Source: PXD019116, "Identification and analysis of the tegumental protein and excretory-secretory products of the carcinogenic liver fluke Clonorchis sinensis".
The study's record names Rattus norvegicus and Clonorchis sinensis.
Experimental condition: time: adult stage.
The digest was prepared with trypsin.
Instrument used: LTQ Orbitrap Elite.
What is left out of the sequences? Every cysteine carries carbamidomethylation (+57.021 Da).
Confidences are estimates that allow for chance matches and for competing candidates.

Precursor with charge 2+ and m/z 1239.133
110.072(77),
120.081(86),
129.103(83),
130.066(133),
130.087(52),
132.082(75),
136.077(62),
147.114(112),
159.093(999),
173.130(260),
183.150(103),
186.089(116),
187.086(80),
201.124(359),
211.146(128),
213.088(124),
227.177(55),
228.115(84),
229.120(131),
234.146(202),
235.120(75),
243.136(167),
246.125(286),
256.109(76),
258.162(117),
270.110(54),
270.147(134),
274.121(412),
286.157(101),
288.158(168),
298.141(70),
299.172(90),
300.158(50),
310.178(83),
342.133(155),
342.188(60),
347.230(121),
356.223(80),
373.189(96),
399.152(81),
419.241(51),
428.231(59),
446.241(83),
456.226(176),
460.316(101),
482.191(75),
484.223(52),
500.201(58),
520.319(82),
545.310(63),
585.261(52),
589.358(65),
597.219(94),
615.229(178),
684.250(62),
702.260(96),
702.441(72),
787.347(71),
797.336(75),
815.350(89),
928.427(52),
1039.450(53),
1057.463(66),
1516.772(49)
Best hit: SLSWVEASTPDEGTDSLLELLSK
ID confidence: strong
Also possible: nothing close
Modified residues: none
Chemical formula: C108H173N25O41
Theoretical neutral mass: 2476.2221 Da
Bonds covered: 9 of 22
Observed mass: 2476.251 Da
Stretches of unproven order: S1-L2, W4-T9, P10-L17
Marked peaks: y1-H2O+ = 129.103 | y1-NH3+ = 130.087 | y1+ = 147.114 | immonium W = 159.093 | a2+ = 173.130 | b2+ = 201.124 | y2+ = 234.146 | b3-H2O+ = 270.147 | b3+ = 288.158 | internal-VEA = 300.158 | internal-PDE = 342.133 | y3+ = 347.230 | internal-LLE = 356.223 | internal-SWV = 373.189 | internal-PDEG = 399.152 | b4-H2O+ = 456.226 | y4+ = 460.316 | internal-PDEGT = 500.201 | y5+ = 589.358 | internal-PDEGTD = 615.229 | y6+ = 702.441 | y14+ = 1516.772